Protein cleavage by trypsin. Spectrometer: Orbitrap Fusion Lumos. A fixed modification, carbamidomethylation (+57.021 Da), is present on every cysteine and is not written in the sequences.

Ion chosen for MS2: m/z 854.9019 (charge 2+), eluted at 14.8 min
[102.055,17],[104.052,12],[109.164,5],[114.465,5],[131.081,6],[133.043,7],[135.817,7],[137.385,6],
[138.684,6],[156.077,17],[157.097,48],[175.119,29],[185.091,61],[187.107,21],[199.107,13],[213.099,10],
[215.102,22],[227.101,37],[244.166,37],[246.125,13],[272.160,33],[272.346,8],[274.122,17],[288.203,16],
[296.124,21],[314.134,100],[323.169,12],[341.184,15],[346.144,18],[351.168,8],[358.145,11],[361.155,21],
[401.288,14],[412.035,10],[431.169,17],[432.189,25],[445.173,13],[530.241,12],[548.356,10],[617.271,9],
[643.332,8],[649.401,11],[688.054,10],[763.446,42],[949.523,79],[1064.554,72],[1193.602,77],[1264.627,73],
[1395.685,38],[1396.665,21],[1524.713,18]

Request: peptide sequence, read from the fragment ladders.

Converting the precursor at m/z 854.9019 (2+) to neutral mass gives 1707.789 Da.

y-ion ladder, read starting at the C-terminus, from H2O plus a proton (19.018):
y1 175.119: +156.101 = R
y2 288.203: +113.084 = L/I
y3 401.288: +113.085 = L/I
y4 548.356: +147.068 = F
y5 649.401: +101.045 = T
y6 763.446: +114.045 = N
y7 949.523: +186.077 = W
y8 1064.554: +115.031 = D
y9 1193.602: +129.048 = E
y10 1264.627: +71.025 = A
y11 1395.685: +131.058 = M
y12 1524.713: +129.028 = E
Beyond the last y ion, up to the whole peptide (MH+): 184.08 = a gap (could be P + S, in either order)

Take a proton (1.007) as the start and read the b series from the N-terminus:
b2 185.091: +184.084 = a gap (could be P + S, in either order)
b3 314.134: +129.043 = E
b4 445.173: +131.039 = M

That gives [gap 184.084]EMAEDWNTFLLR; these steps do not settle the rest. L stands for leucine or isoleucine, which have the same mass.

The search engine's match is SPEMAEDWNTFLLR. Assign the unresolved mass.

- SP: calculated 184.085, observed 184.084
Its calculated mass is 1707.793 Da, and the precursor gives 1707.789.

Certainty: 99%
Ion assignments: y1 175.119 | y2 288.203 | y3 401.288 | y4 548.356 | y5 649.401 | y6 763.446 | y7 949.523 | y8 1064.554 | y9 1193.602 | y10 1264.627 | y11 1395.685 | y12 1524.713 | b2 185.091 | b3 314.134 | b4 445.173 | b3-H2O 296.124 | a2 157.097 | int PE-CO 199.107 | int PE 227.101 | int PEM 358.145 | E immonium 102.055 | M immonium 104.052